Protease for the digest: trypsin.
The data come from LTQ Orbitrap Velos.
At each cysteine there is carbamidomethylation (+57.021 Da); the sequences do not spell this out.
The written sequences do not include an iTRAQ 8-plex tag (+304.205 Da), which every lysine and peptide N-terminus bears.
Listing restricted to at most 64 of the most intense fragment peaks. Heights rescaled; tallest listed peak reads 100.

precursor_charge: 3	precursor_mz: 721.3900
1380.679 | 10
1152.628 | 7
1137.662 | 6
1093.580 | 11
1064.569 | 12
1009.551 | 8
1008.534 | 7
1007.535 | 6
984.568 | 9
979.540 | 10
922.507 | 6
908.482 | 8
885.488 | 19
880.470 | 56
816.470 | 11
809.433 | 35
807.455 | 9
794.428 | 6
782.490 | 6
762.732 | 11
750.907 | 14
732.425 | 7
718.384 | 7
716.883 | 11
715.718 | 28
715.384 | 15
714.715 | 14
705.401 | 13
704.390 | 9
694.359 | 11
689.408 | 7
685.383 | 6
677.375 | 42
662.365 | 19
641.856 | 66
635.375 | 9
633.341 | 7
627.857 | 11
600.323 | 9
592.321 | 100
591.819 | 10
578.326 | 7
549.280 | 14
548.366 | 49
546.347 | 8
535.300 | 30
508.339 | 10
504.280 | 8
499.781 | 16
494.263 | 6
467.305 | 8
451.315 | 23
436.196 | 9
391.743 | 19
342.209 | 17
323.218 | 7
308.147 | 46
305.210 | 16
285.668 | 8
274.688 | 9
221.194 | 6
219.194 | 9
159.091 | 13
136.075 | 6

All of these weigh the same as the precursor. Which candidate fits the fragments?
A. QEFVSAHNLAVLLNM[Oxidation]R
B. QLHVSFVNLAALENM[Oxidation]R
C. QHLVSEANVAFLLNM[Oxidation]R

C, namely QHLVSEANVAFLLNM[Oxidation]R. b and y ions matched in the spectrum: 5 for A, 6 for B and 18 for C.

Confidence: 0.98
Assigned peaks:
285.668  b_2²⁺
305.210  tag ion
342.209  b_3²⁺
391.743  b_4²⁺
436.196  y_3
499.781  b_6²⁺
535.300  b_7²⁺
549.280  y_4
592.321  b_8²⁺
633.341  b_9-NH3²⁺
641.856  b_9²⁺
662.365  y_5
677.375  b_10²⁺
715.384  prec-H2O³⁺
715.718  prec-NH3³⁺
750.907  b_11²⁺
807.455  b_12²⁺
809.433  y_6
816.470  y_7-CH4SO
880.470  y_7
979.540  y_8
1093.580  y_9
1380.679  y_12